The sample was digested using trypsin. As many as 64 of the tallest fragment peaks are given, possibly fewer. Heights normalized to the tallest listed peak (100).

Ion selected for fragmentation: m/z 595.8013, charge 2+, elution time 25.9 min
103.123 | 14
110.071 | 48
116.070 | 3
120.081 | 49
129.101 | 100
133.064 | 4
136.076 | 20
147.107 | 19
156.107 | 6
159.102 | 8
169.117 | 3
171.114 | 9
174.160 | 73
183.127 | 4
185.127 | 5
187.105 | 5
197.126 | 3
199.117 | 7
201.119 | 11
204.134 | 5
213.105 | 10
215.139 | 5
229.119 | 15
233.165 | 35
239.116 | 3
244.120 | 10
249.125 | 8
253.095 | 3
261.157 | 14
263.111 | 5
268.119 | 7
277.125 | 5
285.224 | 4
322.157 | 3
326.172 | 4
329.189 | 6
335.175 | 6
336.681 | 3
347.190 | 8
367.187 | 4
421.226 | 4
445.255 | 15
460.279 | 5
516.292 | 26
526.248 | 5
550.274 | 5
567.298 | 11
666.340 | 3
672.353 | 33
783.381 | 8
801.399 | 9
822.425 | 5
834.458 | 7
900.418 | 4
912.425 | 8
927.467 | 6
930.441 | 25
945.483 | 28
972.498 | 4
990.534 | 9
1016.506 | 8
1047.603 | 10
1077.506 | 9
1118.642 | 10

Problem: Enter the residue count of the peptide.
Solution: Residue count: 10.

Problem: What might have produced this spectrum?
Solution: {"LFEEPDIAEK": "secure, 99%"}

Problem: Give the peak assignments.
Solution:
129.101: y1-H2O
120.081: imm F
233.165: a2
672.353: y6
930.441: y8
261.157: b2
801.399: y7
1077.506: y9
347.190: y3
912.425: y8-H2O
783.381: y7-H2O
460.279: y4
526.248: internal PDIAE
326.172: internal PDI
336.681: y6 2+

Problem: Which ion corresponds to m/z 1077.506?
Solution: Peak m/z 1077.506 -> y9: the last 9 residues (FEEPDIAEK), charge 1+.

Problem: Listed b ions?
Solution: b2.